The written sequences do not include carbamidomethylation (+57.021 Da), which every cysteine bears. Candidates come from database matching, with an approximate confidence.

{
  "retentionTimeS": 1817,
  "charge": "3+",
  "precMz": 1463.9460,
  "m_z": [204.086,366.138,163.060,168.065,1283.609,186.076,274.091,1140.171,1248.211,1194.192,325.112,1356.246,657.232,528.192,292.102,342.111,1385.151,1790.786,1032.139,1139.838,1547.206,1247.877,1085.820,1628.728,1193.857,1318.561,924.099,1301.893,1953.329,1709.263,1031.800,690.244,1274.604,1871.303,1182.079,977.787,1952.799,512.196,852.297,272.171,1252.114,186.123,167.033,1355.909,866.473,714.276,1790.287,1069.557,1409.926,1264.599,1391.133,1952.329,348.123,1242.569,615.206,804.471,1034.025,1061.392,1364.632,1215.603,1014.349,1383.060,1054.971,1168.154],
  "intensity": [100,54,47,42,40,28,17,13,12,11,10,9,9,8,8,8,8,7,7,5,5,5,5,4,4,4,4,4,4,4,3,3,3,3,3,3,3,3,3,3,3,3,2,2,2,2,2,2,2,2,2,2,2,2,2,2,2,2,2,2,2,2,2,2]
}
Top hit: LAGKPTHVNVSVVM(ox)AEVDGTCY plus an N-glycan near 2027 Da; its composition is open
Chance of being right: 0.90
Annotation: oxonium HexNAc-2H2O = 168.065 | oxonium HexNAc-H2O = 186.076 | int(GK) = 186.123 | oxonium HexNAc = 204.086 | y2 = 342.111 | int(M(ox)AE) = 348.123 | oxonium HexHexNAc = 366.138 | oxonium Hex2HexNAc = 528.192 | y5 = 615.206 | y6 = 714.276 | b8 = 804.471 | Y3^3 = 977.787 | Y4^3 = 1031.800 | Y4^3+i = 1032.139 | y9 = 1061.392 | Y5^3 = 1085.820 | Y0^2 = 1182.079 | Y1^2 = 1283.609 | Y2^2 = 1385.151 | Y4^2 = 1547.206

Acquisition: Digestion enzyme: trypsin. Which fragmentation method? HCD.